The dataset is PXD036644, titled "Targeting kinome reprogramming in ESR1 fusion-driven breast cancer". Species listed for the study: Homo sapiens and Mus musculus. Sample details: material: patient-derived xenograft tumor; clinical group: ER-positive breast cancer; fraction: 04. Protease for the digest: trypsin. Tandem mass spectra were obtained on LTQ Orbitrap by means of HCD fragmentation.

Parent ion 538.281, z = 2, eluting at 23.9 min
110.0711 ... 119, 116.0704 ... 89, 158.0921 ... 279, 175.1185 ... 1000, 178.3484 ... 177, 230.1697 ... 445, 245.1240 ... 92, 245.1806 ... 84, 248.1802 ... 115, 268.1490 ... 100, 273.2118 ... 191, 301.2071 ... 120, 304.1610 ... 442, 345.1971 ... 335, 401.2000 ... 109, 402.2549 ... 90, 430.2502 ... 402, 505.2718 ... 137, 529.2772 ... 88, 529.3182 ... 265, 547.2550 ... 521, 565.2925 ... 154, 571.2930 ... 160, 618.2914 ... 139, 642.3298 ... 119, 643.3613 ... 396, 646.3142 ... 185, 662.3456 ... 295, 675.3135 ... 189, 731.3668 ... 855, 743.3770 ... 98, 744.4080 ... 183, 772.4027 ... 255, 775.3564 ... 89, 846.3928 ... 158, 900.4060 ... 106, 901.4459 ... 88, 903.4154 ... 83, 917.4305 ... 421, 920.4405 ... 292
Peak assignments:
y1 +R: 175.1185
y2 +E: 304.1610
y5 +VNE: 646.3142
y6 +E: 775.3564
b1 +(tmt)-A: 301.2071
b2 +E: 430.2502
b3 +V: 529.3182
b4 +N: 643.3613
b5 +E: 772.4027
b6 +E: 901.4459
y1-NH3: 158.0921
a1: 273.2118
a2: 402.2549
a5: 744.4080
p-H2O^2+: 529.2772
tag ion: 230.1697
Candidate: (tmt)-AEVNEER, probability 98%
Molecular formula: C41[13C]4H75N12[15N]O17; Calculated monoisotopic mass: 1074.5508 Da; Cleavages seen: 6 of 6; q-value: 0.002; Species: Mus musculus; Residues the ladder does not order: none